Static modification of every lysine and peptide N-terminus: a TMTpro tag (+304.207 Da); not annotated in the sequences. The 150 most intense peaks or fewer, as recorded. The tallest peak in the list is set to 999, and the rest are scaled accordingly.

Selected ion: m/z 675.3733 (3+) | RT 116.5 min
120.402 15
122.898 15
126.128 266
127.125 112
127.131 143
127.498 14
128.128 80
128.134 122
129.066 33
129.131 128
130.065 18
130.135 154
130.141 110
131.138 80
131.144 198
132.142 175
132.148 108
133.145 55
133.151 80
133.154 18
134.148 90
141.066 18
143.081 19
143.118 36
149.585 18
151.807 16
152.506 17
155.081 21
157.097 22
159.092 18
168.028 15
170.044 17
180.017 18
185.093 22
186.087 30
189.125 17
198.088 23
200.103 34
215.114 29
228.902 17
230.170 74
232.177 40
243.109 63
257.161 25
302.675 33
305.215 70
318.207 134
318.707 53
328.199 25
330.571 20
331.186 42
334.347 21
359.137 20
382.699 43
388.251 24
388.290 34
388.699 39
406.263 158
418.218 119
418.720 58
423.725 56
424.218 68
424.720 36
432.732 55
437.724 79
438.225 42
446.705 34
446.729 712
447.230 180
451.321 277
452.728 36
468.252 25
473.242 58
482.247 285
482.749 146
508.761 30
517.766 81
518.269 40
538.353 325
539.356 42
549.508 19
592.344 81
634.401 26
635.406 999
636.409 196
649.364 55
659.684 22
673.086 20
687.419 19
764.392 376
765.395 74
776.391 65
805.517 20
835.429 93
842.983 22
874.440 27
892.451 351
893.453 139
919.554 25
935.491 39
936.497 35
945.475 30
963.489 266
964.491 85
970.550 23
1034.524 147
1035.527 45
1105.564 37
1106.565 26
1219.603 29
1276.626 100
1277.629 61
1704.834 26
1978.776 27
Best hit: TWGDAGAAAGGGIPSK
Estimated confidence: secure
Alternatives: none found
Calculated mass: 2023.0984 Da
Mass error: -0.2 ppm
Matched intensity: 68%
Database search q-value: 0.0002
Species: Mus musculus
Order not fixed by the main ion series: none
Annotated peaks:
126.128,tag reporter
127.125,tag reporter
127.131,tag reporter
128.128,tag reporter
128.134,tag reporter
129.066,int(AG)
129.131,tag reporter
130.135,tag reporter
130.141,tag reporter
131.138,tag reporter
131.144,tag reporter
132.142,tag reporter
132.148,tag reporter
133.145,tag reporter
133.151,tag reporter
133.154,tag reporter
134.148,tag reporter
143.081,int(AA)
157.097,int(PS-CO)
159.092,imm W
185.093,int(PS)
186.087,int(AGG)
200.103,int(AGA)
243.109,int(AGGG)
305.215,tag ion
318.207,y_3^2
318.707,y_3^2 isotope
359.137,int(WGD)
406.263,b_1
451.321,y_1
538.353,y_2
539.356,y_2 isotope
592.344,b_2
635.406,y_3
636.409,y_3 isotope
649.364,b_3
764.392,b_4
765.395,b_4 isotope
805.517,y_5
835.429,b_5
874.440,b_6-H2O
892.451,b_6
893.453,b_6 isotope
919.554,y_7
935.491,a_7
936.497,a_7 isotope
945.475,b_7-H2O
963.489,b_7
964.491,b_7 isotope
1034.524,b_8
1035.527,b_8 isotope
1105.564,b_9
1106.565,b_9 isotope
1219.603,b_11
1276.626,b_12
1277.629,b_12 isotope

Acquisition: Sample organism: Mus musculus. Sample details: strain: Ts65Dn x B6C3F1 offspring; material: cerebral cortex synaptic fraction; extract: Triton-insoluble synaptic fraction. Digestion: trypsin. Recorded on Orbitrap Fusion.